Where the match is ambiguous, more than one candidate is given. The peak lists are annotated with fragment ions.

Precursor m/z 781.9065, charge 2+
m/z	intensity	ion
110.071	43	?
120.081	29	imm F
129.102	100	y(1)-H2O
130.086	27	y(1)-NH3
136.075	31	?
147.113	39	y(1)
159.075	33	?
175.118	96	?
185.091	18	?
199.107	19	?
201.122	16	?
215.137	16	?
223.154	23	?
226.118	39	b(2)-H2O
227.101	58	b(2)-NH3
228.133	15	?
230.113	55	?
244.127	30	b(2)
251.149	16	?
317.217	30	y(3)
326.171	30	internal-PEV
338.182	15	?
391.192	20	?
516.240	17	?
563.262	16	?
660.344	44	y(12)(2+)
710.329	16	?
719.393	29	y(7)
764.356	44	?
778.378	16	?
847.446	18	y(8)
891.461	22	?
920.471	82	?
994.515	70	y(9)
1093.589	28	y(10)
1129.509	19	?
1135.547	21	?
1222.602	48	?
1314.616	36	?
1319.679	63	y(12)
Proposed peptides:
1. KDPEVFQTVSDGLK (0.99)
Calculated monoisotopic mass: 1561.7988 Da; Backbone bonds with an ion: 7 of 13; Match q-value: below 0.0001; Species: Mus musculus

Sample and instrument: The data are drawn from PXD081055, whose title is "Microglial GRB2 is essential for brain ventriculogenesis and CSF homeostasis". Species of origin: Mus musculus. Experimental condition: material: whole brain; genotype: wild type (Grb2 fl/fl control). Proteolytic enzyme: trypsin. The peptide ions were fragmented by HCD; the mass spectrometer was Q Exactive Plus.